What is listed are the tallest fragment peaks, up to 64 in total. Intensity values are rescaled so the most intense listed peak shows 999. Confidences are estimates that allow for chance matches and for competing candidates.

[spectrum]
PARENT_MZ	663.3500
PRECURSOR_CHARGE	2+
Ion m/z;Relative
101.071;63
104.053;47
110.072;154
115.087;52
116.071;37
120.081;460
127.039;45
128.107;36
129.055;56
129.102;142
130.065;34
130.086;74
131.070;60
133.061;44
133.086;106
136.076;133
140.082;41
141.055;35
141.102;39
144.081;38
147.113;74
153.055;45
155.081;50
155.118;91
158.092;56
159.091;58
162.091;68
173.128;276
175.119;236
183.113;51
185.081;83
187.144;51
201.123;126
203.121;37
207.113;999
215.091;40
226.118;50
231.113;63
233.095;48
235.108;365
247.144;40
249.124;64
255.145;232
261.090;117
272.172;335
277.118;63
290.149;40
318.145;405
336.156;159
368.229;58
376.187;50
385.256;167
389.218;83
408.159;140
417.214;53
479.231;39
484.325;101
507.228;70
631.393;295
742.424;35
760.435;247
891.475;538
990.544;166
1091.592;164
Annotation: 104.053 immonium M, 120.081 immonium F, 158.092 y(1)-NH3, 173.128 int TV-CO, 175.119 y(1), 183.113 int TV-H2O, 201.123 int TV, 207.113 a(2), 231.113 int FT-H2O, 233.095 int ME-CO, 235.108 b(2), 247.144 int FV, 249.124 int FT, 255.145 y(2)-NH3, 261.090 int ME, 272.172 y(2), 277.118 int EF, 318.145 b(3)-H2O, 336.156 b(3), 368.229 y(3)-NH3, 376.187 int EFV, 385.256 y(3), 408.159 int MEF, 417.214 b(4)-H2O, 479.231 int FTVM, 484.325 y(4), 507.228 int VMEF, 631.393 y(5), 742.424 y(6)-H2O, 760.435 y(6), 891.475 y(7), 990.544 y(8), 1091.592 y(9)
Best match: SFTVMEFVLPR
Conf.: 99%
Calculated mass: 1324.6849 Da; Precursor error: +0.4 ppm; Cleavages seen: 9 of 10; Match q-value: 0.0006; Precursor neutral mass: 1324.685 Da; Specificity: one end was not made by the enzyme; Residues the ladder does not order: S1-F2

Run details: The material is from Rattus norvegicus. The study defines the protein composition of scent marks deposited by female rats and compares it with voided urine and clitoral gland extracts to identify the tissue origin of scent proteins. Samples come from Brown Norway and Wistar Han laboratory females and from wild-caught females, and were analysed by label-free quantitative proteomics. Experimental condition: method: nanoLC-MS/MS, data-dependent acquisition, label-free. The sample was digested using trypsin.